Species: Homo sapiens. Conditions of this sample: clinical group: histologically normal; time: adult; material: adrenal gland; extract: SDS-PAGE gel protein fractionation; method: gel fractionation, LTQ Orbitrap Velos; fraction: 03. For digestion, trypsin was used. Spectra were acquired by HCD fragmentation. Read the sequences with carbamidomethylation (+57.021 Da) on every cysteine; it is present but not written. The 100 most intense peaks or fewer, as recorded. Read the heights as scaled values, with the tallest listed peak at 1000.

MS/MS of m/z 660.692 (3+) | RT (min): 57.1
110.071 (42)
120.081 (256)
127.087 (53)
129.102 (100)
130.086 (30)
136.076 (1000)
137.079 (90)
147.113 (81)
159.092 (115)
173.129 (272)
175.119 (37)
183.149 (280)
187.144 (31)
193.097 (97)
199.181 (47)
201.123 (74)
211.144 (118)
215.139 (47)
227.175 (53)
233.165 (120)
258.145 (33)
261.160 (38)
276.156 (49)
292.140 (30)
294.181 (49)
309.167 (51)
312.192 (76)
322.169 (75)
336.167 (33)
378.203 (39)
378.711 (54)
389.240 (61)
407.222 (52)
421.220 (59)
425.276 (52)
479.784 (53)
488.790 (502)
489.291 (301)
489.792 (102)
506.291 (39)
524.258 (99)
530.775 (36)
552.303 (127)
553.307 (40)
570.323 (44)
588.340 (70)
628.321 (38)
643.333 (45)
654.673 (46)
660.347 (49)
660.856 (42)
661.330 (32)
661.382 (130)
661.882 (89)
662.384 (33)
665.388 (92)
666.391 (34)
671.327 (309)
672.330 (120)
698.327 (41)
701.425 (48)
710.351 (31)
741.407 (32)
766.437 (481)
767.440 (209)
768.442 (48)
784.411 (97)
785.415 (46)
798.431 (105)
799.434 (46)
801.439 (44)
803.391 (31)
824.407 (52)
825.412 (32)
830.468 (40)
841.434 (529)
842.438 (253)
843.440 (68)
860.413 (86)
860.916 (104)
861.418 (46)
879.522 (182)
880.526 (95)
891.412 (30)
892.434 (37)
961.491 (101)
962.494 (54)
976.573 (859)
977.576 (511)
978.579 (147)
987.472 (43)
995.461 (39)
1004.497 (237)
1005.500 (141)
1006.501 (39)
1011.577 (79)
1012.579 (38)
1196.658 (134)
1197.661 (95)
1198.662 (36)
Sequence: [Carbamyl]-KHSQFIGYPITLYLEK (low) / [Carbamyl]-KHSQFLGYPITLYLEK (low)
The sequence fits with Ile and with Leu.
Neutral mass: 1979.054 Da
Annotated peaks (top candidate): 110.07 [imm(H)], 120.08 [imm(F)], 129.10 [y1-H2O], 130.09 [y1-NH3], 136.08 [imm(Y)], 137.08 [imm(Y) isotope], 147.11 [y1], 183.15 [int. PI-CO], 187.14 [int. IT-CO], 211.14 [int. PI], 215.14 [int. IT], 233.17 [int. FI-CO], 258.15 [y2-H2O], 261.16 [int. FI], 276.16 [y2], 292.14 [b2-NH3], 294.18 [int. PIT-H2O], 309.17 [b2], 312.19 [int. PIT], 336.17 [b5^2], 378.20 [int. TLY], 389.24 [y3], 421.22 [b7^2], 425.28 [int. PITL], 479.78 [y8-H2O^2], 488.79 [y8^2], 489.29 [y8^2 isotope], 489.79 [y8^2 2nd isotope], 524.26 [b4], 552.30 [y4], 553.31 [y4 isotope], 570.32 [y9^2], 588.34 [int. PITLY], 643.33 [a5], 665.39 [y5], 666.39 [y5 isotope], 671.33 [b5], 672.33 [b5 isotope], 701.43 [int. PITLYL], 766.44 [y6], 767.44 [y6 isotope], 768.44 [y6 2nd isotope], 784.41 [b6], 785.42 [b6 isotope], 824.41 [b7-NH3], 825.41 [b7-NH3 isotope], 841.43 [b7], 842.44 [b7 isotope], 843.44 [b7 2nd isotope], 879.52 [y7], 880.53 [y7 isotope], 976.57 [y8], 977.58 [y8 isotope], 978.58 [y8 2nd isotope], 987.47 [b8-NH3], 1004.50 [b8], 1005.50 [b8 isotope], 1006.50 [b8 2nd isotope], 1196.66 [y10], 1197.66 [y10 isotope], 1198.66 [y10 2nd isotope]